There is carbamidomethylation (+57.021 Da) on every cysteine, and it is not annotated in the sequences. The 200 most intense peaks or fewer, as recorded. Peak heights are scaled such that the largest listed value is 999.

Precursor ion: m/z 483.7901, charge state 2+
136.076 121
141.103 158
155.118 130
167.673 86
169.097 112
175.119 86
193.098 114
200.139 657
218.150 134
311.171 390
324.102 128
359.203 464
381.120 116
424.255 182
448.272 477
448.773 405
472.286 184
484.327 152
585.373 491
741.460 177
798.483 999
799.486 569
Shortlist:
- APGK[Formyl]IIPSR: high
Molecular formula: C43H75N13O12; Intensity explained: 74%; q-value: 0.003; Residues the ladder does not order: P7-S8
Fragment matches:
a2 141.103
b2 169.097
y1 175.119
internal-PGK[Formyl] 311.171
y3 359.203
internal-PGK[Formyl]I 424.255
y8++ 448.272
y8++ isotope 448.773
y4 472.286
y5 585.373
y6 741.460
y7 798.483
y7 isotope 799.486

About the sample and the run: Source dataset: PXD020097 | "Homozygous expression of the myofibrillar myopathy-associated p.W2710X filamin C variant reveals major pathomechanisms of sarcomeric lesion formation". Sample organism: Mus musculus. Experimental condition: material: soleus muscle fiber sarcoplasm, laser-microdissected; extract: tryptic digest. Cleavage enzyme: trypsin. Instrument: Q Exactive.